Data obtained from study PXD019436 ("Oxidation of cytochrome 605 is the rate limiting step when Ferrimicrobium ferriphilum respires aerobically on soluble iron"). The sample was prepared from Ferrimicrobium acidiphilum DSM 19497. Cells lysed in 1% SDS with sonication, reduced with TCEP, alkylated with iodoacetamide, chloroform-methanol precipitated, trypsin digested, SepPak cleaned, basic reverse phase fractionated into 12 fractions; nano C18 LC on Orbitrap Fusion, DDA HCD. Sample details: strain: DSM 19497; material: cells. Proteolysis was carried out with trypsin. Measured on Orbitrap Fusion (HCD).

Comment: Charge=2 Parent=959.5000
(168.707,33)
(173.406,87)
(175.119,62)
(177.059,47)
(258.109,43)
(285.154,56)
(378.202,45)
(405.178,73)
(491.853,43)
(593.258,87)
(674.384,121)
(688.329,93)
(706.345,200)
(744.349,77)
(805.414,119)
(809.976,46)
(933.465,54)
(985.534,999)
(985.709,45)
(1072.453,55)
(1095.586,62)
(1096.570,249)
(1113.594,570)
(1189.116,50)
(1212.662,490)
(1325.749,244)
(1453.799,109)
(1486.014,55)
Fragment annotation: y1 175.119, y5 674.384, y8 985.534, y9 1113.594, y10 1212.662, y11 1325.749, y12 1453.799, b5 593.258, b6 706.345, b7 805.414, b8 933.465, y9-18 1095.586, y9-17 1096.570, b6-18 688.329, int(EQ) 258.109, int(FEQ) 405.178
Candidate peptides:
#1 TSFEQLVQPVDEELKR [0.90]
Calculated mass: 1916.9844 Da
Precursor error: +0.6 ppm
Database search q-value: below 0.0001
From protein: DNA recombination protein RmuC (rmuC, A0A0D8FXR2)
Residues: 113-128
Observed mass: 1916.985 Da